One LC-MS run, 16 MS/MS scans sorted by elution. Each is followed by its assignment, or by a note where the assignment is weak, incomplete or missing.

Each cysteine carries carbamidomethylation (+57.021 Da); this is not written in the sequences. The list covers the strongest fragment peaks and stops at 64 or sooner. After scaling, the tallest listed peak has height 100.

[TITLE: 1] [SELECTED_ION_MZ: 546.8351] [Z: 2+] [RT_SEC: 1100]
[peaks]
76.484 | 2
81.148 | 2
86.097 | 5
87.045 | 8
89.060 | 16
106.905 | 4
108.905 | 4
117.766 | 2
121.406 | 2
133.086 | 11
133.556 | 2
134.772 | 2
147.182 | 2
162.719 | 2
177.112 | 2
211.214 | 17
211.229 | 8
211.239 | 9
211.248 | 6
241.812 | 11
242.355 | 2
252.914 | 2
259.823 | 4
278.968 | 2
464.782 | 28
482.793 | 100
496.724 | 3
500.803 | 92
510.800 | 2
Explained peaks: none made
Best hit: no reliable match

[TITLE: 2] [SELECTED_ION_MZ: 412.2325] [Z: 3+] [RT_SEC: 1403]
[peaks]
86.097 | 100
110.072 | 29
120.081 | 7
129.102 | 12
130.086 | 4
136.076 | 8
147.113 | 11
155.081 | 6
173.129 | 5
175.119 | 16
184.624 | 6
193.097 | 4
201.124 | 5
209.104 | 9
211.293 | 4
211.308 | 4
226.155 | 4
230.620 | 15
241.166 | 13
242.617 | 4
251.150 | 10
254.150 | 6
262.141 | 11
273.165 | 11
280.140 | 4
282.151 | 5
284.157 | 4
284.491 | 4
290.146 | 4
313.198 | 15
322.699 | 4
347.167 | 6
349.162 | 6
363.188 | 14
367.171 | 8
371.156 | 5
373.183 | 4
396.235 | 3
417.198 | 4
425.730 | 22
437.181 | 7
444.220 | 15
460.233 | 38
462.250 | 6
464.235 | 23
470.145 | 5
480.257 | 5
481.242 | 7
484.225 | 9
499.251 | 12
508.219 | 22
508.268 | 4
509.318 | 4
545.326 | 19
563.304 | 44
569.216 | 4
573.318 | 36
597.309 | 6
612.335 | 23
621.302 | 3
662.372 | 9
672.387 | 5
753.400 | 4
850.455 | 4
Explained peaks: 147.113 (y1 +K) | 262.141 (y2 +D) | 363.188 (y3 +T) | 464.235 (y4 +T) | 563.304 (y5 +V) | 662.372 (y6 +V) | 313.198 (b3 +RVG) | 460.233 (b4 +M[Oxidation]) | 230.620 (b4++) | 573.318 (b5 +I) | 672.387 (b6 +V) | 129.102 (y1-H2O) | 130.086 (y1-NH3) | 120.081 (b2-NH3++) | 396.235 (b4-CH4SO) | 509.318 (b5-CH4SO) | 545.326 (a5) | 173.129 (internal-VT-CO) | 201.124 (internal-VT) | 417.198 (internal-VTTD) | 86.097 (immonium L/I)
Best hit: RVGM[Oxidation]IVVTTDK
Estimated probability: 99%
PTMs: oxidation on M4 | Protein match: ATP synthase gamma chain (atpG, Q0K5M6) | Residues: 75-85 | Protein's organism: Cupriavidus necator

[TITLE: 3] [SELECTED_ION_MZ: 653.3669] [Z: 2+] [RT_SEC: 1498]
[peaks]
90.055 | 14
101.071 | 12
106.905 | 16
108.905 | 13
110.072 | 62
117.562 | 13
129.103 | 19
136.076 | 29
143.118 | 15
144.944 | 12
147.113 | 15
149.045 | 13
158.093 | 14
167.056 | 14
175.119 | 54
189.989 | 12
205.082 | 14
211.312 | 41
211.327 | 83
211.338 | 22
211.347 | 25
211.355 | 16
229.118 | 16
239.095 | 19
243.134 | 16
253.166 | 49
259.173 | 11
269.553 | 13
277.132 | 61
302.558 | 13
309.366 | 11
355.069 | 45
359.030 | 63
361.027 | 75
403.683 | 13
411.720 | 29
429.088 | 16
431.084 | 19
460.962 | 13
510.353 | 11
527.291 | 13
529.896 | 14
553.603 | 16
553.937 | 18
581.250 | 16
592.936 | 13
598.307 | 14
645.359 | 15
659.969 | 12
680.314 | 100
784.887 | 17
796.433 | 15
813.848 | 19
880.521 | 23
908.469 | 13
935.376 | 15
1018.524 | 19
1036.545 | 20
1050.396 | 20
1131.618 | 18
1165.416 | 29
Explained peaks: 175.119 (y1 +R) | 908.469 (y8) | 1036.545 (y9 +Q) | 527.291 (b4) | 1018.524 (b9) | 1131.618 (b10 +I) | 158.093 (y1-NH3) | 253.166 (b2-NH3) | 101.071 (immonium Q) | 136.076 (immonium Y)
Best hit: IRQEATVYGIR
Estimated probability: 80%

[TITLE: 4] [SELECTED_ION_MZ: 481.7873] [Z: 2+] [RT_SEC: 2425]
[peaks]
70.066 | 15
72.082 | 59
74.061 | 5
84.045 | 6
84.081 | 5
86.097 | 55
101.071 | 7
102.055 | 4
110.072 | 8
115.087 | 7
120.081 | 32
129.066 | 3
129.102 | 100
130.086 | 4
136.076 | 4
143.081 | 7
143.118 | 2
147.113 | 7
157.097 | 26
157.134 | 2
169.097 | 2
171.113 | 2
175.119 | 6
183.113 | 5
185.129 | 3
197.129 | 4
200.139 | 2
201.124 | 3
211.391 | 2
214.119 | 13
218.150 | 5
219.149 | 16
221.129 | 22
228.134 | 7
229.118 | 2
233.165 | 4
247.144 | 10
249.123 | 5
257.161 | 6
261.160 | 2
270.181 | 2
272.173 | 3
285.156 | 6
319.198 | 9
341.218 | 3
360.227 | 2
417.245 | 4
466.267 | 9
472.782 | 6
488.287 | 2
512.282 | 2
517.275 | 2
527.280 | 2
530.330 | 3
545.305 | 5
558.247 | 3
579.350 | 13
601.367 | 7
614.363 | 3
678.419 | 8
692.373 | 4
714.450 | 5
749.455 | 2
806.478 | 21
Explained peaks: 147.113 (y1 +K) | 341.218 (b3 +K[Acetyl]IG) | 488.287 (b4 +F) | 601.367 (b5 +I) | 129.102 (y1-H2O) | 130.086 (y1-NH3) | 143.118 (a1) | 472.782 (precursor-H2O++) | 74.061 (immonium T) | 84.081 (immonium K-NH3) | 86.097 (immonium L/I) | 120.081 (immonium F)
Best hit: K[Acetyl]IGFIGTGK
Estimated probability: 20%
Competing matches: TKKNATTAK - 5%; [Acetyl]-KIGFIGTGK - 5%

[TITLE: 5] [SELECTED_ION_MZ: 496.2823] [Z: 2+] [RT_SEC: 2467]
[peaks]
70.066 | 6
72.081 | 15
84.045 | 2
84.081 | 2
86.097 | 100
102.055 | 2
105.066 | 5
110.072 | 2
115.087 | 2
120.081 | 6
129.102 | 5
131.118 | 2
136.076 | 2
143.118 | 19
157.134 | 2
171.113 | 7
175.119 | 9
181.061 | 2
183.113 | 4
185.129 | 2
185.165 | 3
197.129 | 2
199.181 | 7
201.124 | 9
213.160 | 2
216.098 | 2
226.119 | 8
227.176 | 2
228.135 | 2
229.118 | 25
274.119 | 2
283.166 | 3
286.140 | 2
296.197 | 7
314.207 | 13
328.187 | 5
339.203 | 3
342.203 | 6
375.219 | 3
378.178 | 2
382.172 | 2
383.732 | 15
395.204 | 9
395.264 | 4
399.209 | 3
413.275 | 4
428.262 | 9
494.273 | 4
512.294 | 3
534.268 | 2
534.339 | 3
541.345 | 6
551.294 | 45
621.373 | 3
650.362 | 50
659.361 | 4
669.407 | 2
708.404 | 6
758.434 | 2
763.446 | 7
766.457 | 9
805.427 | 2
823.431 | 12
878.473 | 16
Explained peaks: none made
Best hit: unassigned

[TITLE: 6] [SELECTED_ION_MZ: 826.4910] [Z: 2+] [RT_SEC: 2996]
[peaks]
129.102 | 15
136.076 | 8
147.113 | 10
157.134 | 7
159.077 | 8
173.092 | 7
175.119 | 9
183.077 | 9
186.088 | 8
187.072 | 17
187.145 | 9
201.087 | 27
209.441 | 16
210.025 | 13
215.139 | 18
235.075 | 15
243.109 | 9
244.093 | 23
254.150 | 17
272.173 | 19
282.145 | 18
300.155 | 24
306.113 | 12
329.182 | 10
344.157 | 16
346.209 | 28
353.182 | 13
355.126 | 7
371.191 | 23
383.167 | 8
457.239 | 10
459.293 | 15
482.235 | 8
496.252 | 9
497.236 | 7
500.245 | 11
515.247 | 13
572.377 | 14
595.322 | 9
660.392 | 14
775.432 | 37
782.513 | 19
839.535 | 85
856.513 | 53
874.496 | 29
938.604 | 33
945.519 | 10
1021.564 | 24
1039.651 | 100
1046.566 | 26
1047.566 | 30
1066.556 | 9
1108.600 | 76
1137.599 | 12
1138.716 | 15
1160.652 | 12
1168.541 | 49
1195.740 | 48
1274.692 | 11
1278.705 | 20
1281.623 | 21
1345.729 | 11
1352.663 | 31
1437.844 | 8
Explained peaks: 147.113 (y1 +K) | 346.209 (y4 +GAA) | 459.293 (y5 +L) | 572.377 (y6 +L) | 782.513 (y8 +PI) | 839.535 (y9 +G) | 938.604 (y10 +V) | 1039.651 (y11 +T) | 1138.716 (y12 +V) | 1195.740 (y13 +G) | 1437.844 (y16 +GGQ) | 215.139 (b2 +IT) | 329.182 (b4 +GG) | 457.239 (b5 +Q) | 129.102 (y1-H2O) | 254.150 (b3-H2O) | 496.252 (b6-H2O) | 497.236 (b6-NH3) | 595.322 (b7-H2O) | 187.145 (a2) | 243.109 (internal-GGQ) | 344.157 (internal-TGGQ)
Best hit: ITGGQGVTVGPILLGAAK
Estimated probability: 90%
PTMs: none
Probable second peptide in the scan: GEGEGISFVSTLTTPR (2+), giving 175.119 (y1) | 187.072 (b2) | 244.093 (b3) | 272.173 (y2) | 775.432 (y7) | 874.496 (y8) | 1021.564 (y9) | 1108.600 (y10) | 1278.705 (y12)

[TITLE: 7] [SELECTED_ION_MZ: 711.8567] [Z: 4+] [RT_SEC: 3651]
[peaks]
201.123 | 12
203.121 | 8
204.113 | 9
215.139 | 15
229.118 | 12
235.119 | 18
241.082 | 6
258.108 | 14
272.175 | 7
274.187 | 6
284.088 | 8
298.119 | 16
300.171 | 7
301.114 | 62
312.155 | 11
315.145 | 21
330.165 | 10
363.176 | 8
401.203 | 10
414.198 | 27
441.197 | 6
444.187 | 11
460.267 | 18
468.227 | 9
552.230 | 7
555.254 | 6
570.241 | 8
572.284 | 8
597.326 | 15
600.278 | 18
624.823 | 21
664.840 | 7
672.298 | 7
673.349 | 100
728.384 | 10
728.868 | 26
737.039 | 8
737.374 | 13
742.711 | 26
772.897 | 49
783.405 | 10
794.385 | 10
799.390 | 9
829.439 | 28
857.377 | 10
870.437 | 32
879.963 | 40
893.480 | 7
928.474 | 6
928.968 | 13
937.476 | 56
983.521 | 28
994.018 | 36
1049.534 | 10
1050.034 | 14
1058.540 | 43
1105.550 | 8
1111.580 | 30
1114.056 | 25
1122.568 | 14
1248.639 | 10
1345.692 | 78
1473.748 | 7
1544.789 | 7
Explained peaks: none made
Best hit: unidentified

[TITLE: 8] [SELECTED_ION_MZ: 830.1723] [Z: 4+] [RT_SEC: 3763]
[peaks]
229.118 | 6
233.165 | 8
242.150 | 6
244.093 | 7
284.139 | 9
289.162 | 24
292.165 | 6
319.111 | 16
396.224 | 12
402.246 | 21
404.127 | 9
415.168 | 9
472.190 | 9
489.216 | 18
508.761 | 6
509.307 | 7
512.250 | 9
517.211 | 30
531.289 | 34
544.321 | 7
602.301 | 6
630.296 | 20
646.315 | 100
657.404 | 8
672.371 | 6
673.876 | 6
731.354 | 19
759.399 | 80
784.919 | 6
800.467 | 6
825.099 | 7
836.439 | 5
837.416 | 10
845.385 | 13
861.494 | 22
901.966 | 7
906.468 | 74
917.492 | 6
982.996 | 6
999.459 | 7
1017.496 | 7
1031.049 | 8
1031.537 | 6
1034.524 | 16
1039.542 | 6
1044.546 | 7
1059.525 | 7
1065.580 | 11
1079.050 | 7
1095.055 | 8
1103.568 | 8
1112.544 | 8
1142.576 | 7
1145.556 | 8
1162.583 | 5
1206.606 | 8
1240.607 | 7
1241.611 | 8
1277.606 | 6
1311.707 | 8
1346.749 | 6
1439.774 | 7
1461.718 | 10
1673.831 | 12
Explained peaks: none made
Best hit: not identified

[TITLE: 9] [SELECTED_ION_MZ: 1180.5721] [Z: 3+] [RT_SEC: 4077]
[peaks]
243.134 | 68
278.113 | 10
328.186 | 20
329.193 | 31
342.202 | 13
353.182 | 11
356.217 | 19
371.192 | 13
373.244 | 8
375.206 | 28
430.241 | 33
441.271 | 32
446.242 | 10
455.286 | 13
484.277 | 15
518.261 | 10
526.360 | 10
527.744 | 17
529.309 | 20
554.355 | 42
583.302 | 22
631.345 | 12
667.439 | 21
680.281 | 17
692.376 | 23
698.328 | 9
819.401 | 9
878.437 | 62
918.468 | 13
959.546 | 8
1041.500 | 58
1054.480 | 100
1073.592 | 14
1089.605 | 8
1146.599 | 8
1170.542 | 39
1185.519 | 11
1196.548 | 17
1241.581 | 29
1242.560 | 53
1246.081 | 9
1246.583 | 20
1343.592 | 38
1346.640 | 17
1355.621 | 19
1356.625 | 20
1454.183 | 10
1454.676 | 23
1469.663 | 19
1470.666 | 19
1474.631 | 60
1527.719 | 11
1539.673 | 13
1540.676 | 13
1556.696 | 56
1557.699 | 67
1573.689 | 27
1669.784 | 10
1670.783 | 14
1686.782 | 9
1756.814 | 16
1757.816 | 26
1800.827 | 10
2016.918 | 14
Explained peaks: none made
Best hit: not identified
A peptide near this m/z would explain some peaks: IELQFSESLVTQFSGANLVMTGMPGMADHAPMK (3+), giving 243.134 (b2) | 356.217 (b3) | 375.206 (y3) | 446.242 (y4) | 484.277 (b4) | 583.302 (y5) | 631.345 (b5) | 698.328 (y6) | 1054.480 (y10) | 1146.599 (b10) | 1185.519 (y11) | 1343.592 (y13) | 1474.631 (y14) | 1686.782 (y16) | 1800.827 (y17)

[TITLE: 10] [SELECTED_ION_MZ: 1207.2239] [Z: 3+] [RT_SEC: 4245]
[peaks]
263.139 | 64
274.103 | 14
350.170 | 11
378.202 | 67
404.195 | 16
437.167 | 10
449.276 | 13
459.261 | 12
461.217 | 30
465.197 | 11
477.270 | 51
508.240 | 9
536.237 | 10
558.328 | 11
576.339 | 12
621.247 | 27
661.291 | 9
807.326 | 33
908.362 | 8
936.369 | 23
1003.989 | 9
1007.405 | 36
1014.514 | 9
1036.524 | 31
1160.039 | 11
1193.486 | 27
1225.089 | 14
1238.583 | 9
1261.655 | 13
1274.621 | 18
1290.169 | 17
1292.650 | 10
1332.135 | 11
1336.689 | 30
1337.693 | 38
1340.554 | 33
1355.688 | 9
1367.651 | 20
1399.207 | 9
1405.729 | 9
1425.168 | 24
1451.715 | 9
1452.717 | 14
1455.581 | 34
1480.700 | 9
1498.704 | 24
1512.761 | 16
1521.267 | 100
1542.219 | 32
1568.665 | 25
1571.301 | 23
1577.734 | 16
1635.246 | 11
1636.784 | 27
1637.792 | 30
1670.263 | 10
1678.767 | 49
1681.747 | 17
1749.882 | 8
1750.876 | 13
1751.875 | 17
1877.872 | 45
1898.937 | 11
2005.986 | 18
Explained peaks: none made
Best hit: no reliable match
A peptide near this m/z would explain some peaks: TLYVVPFSMGPLGSPIAHIGVELSDSPYVAVNMR (3+), giving 378.202 (b3) | 477.270 (b4) | 576.339 (b5) | 1036.524 (y9) | 1238.583 (y11) | 1749.882 (y16)

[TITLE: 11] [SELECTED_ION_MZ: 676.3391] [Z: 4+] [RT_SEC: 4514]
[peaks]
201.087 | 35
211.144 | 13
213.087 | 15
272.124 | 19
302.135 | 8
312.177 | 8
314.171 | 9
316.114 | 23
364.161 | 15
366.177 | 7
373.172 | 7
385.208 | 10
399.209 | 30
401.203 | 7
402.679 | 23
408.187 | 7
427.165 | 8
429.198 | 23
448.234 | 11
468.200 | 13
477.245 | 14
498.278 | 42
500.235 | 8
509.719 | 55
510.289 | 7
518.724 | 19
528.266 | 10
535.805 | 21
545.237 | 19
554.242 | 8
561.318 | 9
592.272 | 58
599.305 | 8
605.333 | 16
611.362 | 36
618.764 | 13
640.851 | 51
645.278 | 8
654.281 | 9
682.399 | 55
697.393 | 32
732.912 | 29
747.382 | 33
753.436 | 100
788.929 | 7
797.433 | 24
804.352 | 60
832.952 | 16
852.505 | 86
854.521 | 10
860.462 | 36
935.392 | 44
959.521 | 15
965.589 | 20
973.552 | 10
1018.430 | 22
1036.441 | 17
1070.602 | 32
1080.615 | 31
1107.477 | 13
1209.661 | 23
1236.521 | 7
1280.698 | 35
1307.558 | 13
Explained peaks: none made
Best hit: no peptide assigned
A peptide near this m/z would explain some peaks: VVLQDFTGVPLLADLAAMR (3+), giving 448.234 (y4) | 561.318 (y5) | 747.382 (y7) | 860.462 (y8) | 959.521 (b9) | 973.552 (y9) | 1070.602 (y10)

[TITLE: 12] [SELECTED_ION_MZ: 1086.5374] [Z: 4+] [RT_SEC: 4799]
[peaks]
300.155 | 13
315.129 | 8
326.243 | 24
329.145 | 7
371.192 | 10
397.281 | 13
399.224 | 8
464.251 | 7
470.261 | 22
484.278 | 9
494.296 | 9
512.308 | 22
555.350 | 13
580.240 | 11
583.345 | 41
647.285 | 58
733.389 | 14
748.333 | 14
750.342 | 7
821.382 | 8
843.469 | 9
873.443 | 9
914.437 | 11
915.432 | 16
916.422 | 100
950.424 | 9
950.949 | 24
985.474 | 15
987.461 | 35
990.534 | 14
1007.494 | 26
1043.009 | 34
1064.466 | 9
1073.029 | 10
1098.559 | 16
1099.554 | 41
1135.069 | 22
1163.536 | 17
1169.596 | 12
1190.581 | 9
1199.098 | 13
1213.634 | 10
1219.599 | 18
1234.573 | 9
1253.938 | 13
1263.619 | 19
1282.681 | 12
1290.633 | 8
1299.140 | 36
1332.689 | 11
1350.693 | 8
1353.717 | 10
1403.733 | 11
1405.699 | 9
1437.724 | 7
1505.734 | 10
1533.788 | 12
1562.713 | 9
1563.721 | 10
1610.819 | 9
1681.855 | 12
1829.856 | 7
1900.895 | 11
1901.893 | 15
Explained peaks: none made
Best hit: no peptide assigned

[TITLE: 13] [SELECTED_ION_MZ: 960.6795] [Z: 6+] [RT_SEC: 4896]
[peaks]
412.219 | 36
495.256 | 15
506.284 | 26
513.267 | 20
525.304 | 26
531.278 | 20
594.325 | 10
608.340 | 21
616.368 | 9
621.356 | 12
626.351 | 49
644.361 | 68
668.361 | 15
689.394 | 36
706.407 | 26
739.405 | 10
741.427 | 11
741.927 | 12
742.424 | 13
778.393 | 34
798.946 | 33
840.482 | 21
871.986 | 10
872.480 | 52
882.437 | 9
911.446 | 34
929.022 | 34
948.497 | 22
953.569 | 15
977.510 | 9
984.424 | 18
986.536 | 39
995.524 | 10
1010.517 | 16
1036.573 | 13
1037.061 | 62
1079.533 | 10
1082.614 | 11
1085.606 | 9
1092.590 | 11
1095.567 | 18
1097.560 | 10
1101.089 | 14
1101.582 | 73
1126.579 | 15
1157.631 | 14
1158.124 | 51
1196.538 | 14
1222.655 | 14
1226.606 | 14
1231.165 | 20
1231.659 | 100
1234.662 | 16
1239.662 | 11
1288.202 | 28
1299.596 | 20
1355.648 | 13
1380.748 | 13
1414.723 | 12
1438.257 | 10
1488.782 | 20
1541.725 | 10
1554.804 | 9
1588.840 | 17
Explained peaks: none made
Best hit: unidentified

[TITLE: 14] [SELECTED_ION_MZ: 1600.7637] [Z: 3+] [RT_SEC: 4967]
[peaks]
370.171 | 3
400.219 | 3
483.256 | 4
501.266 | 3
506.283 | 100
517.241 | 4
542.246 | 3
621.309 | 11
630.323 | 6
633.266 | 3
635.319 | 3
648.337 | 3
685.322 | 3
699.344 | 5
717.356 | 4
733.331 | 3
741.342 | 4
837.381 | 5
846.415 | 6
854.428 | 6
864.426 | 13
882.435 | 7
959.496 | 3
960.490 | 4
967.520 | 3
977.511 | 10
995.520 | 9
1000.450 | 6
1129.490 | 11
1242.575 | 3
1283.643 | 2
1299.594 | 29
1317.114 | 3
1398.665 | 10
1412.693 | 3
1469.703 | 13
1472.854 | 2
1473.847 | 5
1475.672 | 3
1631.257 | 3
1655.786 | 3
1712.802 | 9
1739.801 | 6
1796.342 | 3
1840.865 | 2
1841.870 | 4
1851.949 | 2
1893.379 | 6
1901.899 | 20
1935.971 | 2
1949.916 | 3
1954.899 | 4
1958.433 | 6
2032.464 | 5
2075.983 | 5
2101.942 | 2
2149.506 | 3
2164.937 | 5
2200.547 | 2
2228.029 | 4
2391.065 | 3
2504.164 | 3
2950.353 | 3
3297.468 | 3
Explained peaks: none made
Best hit: unidentified

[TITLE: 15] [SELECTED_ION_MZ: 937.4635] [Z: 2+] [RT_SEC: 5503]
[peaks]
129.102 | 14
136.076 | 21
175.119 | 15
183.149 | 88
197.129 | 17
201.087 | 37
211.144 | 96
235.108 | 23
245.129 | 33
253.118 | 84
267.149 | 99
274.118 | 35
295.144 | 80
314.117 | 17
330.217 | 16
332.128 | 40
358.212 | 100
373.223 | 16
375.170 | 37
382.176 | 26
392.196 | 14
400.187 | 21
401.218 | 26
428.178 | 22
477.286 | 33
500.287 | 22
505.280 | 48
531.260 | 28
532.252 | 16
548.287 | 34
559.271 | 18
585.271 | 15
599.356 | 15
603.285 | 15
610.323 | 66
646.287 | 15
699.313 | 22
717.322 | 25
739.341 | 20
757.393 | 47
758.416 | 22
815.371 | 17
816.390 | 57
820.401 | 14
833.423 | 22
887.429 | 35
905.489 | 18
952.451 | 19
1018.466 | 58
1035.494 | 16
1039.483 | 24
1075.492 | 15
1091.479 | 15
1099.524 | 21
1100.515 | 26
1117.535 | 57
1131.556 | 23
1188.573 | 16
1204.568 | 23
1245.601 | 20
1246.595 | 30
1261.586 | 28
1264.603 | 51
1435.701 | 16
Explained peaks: 175.119 (y1 +R) | 603.285 (b6) | 717.322 (b7 +N) | 816.390 (b8 +V) | 887.429 (b9 +A) | 1204.568 (b12 +AM[Oxidation]V) | 1261.586 (b13 +G) | 585.271 (b6-H2O) | 699.313 (b7-H2O)
Best hit: TMPSSVNVAAM[Oxidation]VGHSTLR
Estimated probability: 45%
Probable second peptide in the scan: FPDPLMNPYLGFSALLMAGLDGVMNK (3+), giving 245.129 (b2) | 392.196 (y3) | 548.287 (y5) | 815.371 (b7) | 833.423 (y8) | 1035.494 (y10) | 1075.492 (b9) | 1188.573 (b10) | 1245.601 (b11)

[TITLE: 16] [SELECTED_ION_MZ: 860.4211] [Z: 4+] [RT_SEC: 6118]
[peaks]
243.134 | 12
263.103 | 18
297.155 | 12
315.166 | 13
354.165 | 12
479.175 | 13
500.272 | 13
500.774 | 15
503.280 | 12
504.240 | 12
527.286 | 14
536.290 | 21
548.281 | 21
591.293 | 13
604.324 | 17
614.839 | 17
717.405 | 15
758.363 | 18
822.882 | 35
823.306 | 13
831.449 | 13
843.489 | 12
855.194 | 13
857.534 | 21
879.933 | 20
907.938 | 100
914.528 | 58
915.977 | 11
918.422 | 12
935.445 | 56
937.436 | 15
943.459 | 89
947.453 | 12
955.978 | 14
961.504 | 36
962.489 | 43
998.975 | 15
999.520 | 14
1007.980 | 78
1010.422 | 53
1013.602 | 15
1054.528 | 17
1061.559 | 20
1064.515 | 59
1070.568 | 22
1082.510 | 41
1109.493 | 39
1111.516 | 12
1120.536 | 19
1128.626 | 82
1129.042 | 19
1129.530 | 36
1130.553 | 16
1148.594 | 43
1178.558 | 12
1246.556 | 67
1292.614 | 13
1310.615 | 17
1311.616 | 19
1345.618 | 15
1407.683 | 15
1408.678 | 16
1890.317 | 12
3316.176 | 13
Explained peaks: none made
Best hit: unassigned

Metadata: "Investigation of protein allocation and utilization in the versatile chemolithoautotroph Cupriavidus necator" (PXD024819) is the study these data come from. The origin of the sample is Cupriavidus necator H16. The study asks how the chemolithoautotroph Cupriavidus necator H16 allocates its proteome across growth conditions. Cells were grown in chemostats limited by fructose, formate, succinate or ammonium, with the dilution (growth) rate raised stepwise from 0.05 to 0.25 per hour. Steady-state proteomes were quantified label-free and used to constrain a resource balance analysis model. Recorded for this sample: strain: H16 (DSM 428); genome: GCA_000009285.2; material: whole cells; setting: chemostat steady state; medium: minimal medium, ammonium limitation (fructose carbon source); dilution rate: 0.20 per hour. Digestion protease: trypsin. The mass spectrometer used was Q Exactive HF, with HCD as the fragmentation method.